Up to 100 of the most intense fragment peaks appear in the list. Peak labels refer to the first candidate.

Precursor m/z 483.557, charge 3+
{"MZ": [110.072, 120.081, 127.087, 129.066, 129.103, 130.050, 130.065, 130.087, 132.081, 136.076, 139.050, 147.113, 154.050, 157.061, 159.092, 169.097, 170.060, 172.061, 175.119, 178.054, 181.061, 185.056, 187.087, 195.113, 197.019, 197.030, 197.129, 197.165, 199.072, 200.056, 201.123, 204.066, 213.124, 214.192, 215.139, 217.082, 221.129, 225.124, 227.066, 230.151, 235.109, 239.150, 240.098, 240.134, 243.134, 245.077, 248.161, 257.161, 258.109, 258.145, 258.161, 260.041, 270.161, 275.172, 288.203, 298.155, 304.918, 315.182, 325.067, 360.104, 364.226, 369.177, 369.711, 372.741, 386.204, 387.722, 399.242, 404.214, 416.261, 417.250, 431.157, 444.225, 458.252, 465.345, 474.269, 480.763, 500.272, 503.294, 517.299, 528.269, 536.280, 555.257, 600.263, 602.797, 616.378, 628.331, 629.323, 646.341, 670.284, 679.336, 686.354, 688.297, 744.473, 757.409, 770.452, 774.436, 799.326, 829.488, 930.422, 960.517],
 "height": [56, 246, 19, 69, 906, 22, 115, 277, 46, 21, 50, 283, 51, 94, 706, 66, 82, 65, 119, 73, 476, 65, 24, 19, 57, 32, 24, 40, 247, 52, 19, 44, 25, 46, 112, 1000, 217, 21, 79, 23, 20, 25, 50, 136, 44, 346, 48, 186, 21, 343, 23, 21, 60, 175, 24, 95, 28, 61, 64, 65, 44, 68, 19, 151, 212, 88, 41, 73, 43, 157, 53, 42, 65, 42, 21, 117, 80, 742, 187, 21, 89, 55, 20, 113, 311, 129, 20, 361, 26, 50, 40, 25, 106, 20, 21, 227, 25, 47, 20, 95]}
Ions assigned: 147.113 [y1 +K] | 275.172 [y2 +Q] | 404.214 [y3 +E] | 517.299 [y4 +L] | 646.341 [y5 +E] | 774.436 [y6 +K] | 387.722 [y6²⁺] | 960.517 [y7 +W] | 480.763 [y7²⁺] | 602.797 [y9²⁺ +DE] | 245.077 [b2 +DE] | 360.104 [b3 +D] | 129.103 [y1-H2O] | 130.087 [y1-NH3] | 257.161 [y2-H2O] | 258.145 [y2-NH3] | 386.204 [y3-H2O] | 500.272 [y4-NH3] | 628.331 [y5-H2O] | 757.409 [y6-NH3] | 536.280 [y8-H2O²⁺] | 227.066 [b2-H2O] | 217.082 [a2] | 215.139 [internal-EL-CO] | 225.124 [internal-EL-H2O] | 240.098 [internal-EQ-H2O] | 243.134 [internal-EL] | 258.109 [internal-EQ] | 315.182 [internal-WK] | 431.157 [internal-DEW] | 444.225 [internal-EWK] | 159.092 [imm W]
Candidate: DEDEWKELEQK
ID confidence: near certain
Mods: none
Monoisotopic mass: 1447.6467 Da
Matched intensity: 55%
Bond coverage: 9 of 10
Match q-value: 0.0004
Species: Homo sapiens
Measured neutral mass: 1447.649 Da

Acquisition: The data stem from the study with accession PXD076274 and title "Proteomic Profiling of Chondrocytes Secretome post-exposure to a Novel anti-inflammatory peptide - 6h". Origin (species): Homo sapiens. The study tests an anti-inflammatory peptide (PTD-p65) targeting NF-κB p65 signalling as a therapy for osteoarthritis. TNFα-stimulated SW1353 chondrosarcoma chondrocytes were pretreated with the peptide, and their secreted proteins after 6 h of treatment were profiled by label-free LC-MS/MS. Sample conditions: strain: SW1353. Proteins were proteolysed with trypsin. Instrument | Q Exactive HF.